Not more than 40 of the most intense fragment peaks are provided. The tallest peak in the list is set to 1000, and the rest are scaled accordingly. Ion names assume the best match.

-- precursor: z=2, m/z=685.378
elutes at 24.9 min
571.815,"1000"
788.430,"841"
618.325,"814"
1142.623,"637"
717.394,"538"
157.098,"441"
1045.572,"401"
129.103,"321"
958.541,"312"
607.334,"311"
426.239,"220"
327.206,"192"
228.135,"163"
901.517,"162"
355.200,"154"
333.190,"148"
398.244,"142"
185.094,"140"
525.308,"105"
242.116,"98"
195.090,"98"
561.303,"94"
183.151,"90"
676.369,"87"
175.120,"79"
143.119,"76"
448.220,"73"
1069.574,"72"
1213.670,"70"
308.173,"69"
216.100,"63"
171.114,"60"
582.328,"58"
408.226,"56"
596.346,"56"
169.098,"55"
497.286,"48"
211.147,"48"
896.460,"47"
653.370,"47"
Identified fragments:
y1: 175.120
y3: 333.190
y4: 448.220
y5: 561.303
y6: 618.325
y7: 717.394
y8: 788.430
y9: 901.517
y10: 958.541
y11: 1045.572
y12: 1142.623
y12^2+: 571.815
y13: 1213.670
y13^2+: 607.334
b2: 157.098
b3: 228.135
b7: 582.328
b8: 653.370
a2: 129.103
precursor-18^2+: 676.369
int VA-28: 143.119
int AP: 169.098
int VA: 171.114
int PS: 185.094
int PSG: 242.116
int VAPS: 355.200
int PSGLA: 426.239
int PSGLAV: 525.308
Hits:
1. GVAPSGLAVGLDASR (confidence 99%)
Monoisotopic mass: 1368.7361 Da | Cleavages seen: 12 of 14 | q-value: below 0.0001 | Stretches of unproven order: G1-V2, A13-S14

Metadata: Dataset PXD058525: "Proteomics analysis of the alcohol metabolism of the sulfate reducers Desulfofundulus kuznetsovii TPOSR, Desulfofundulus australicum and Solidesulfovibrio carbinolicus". Conditions of this sample: material: cells; genotype: wild type; treatment: electron donor: ethanol; dose: 20 mM; medium: sulfate basal medium with cobalt and vitamin B12; time: mid-exponential phase. The protein sample was treated with trypsin for digestion. MS2 spectra: HCD, acquired on Orbitrap Exploris 480.